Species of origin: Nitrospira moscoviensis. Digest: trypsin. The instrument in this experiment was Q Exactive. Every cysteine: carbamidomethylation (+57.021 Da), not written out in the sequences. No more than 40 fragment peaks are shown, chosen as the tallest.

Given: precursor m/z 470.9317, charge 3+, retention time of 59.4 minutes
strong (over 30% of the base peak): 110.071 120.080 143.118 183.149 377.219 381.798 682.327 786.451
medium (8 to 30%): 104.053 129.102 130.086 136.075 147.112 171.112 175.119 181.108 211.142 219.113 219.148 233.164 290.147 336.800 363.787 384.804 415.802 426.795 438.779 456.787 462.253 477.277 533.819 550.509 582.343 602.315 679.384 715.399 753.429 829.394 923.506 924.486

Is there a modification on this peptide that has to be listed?
No, there is none to report.

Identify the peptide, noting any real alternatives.
VAAFVHAILEANR
ID confidence: 99%

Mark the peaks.
immonium H = 110.07; immonium F = 120.08; a2 = 143.12; b2 = 171.11; y1 = 175.12; int(AF) = 219.11; int(AAF) = 290.15; y8++ = 462.25; y5 = 602.32; y6 = 715.40; y7 = 786.45; y8 = 923.51

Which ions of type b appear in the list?
b2.